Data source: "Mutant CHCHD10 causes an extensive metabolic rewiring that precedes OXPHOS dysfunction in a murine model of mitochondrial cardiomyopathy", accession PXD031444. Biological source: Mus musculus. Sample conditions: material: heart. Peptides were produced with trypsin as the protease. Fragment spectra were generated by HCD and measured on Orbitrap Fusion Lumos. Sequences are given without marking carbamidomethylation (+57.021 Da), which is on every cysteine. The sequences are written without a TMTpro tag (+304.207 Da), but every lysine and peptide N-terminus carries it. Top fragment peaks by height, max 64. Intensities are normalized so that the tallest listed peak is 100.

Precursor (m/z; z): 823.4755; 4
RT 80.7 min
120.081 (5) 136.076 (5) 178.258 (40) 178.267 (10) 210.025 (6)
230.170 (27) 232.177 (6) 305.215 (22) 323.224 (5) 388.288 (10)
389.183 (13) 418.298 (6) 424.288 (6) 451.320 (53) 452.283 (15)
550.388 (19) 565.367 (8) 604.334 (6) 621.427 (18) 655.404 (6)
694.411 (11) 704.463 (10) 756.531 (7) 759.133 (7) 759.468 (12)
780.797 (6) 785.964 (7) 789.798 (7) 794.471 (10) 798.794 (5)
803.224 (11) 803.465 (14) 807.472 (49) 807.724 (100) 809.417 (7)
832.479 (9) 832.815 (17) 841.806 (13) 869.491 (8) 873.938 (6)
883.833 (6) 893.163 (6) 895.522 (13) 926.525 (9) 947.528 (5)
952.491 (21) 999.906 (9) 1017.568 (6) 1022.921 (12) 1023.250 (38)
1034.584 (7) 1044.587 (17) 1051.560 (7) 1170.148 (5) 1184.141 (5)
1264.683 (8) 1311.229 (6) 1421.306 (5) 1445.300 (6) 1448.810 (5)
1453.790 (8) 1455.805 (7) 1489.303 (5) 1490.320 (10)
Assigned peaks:
| m/z | ion |
|---|---|
| 451.320 | y1 +K |
| 550.388 | y2 +V |
| 621.427 | y3 +A |
| 452.283 | b1 +F |
| 565.367 | b2 +L |
| 694.411 | b3 +E |
| 952.491 | b5 +EE |
| 1051.560 | b6 +V |
| 604.334 | b7++ +R |
| 798.794 | b15+++ |
| 841.806 | b16+++ +E |
| 947.528 | b19+++ +M[+15.9949]AV |
| 704.463 | y4-CH4SO |
| 1264.683 | y9-CH4SO |
| 424.288 | a1 |
| 807.472 | precursor-CH4SO++++ |
| 756.531 | internal PLLK |
| 120.081 | F immonium |
| 136.076 | Y immonium |
| 305.215 | whole tag |
| 807.724 | precursor-CH4SO++++ 13C |
What it could be: {"FLEEEVRPLLKPYGNEM[+15.9949]AVK": "99%"}
PTMs: oxidation on M17
Elemental formula: C132[13C]21H247N29[15N]6O41S
Cleavages seen: 11 of 19
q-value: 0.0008
Organism: Mus musculus